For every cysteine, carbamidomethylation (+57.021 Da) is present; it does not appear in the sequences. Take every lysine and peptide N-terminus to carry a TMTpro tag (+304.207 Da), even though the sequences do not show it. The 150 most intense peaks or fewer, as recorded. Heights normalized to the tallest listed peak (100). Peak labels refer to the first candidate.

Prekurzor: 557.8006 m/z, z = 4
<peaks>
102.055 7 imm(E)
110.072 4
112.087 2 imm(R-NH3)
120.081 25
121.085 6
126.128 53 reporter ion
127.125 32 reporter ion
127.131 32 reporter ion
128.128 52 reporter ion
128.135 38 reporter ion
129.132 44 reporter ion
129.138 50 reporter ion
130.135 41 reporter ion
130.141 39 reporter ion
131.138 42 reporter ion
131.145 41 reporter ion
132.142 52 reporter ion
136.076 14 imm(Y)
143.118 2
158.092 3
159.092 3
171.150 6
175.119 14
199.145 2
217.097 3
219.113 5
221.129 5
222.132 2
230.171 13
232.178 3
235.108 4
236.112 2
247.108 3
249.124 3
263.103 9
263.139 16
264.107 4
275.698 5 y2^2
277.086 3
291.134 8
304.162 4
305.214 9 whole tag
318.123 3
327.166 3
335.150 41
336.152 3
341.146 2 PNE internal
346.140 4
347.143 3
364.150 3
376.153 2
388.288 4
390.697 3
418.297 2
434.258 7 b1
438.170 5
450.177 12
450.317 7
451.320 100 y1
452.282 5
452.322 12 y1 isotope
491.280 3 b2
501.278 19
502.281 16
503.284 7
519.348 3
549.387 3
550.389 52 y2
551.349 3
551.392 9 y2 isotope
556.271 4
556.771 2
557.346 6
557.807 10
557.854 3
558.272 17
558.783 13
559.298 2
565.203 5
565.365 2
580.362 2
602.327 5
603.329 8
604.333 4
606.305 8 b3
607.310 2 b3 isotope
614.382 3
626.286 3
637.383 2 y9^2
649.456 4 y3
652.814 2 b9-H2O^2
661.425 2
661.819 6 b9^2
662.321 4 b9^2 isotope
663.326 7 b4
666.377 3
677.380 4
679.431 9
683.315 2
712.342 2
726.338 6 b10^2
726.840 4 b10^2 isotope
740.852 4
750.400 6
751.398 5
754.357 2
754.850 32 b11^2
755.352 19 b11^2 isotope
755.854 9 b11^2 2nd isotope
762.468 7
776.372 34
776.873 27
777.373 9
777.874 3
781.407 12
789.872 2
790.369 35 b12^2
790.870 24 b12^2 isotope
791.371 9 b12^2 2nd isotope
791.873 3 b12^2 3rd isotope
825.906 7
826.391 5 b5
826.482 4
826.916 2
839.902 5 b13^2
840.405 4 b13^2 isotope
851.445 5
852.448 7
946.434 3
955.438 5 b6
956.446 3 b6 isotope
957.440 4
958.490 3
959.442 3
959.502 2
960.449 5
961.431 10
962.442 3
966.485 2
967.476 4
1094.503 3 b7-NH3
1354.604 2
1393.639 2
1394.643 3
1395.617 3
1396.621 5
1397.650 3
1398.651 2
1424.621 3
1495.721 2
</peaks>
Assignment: EGDGYERPNEGAVVK
P(correct): 0.99
Other candidates: none
Mods: only the fixed ones
Calculated mass: 2227.1730 Da
Precursor mass error: +0.1 ppm
Measured neutral mass: 2227.173 Da
Residues whose order the peaks leave open: R7-N9

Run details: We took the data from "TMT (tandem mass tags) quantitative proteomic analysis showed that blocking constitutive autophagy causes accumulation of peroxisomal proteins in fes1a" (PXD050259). The sample derives from Arabidopsis thaliana. Experimental condition: material: seedlings; medium: MS solid medium. The enzyme used for digestion was trypsin. Which instrument and fragmentation? Q Exactive HF and HCD.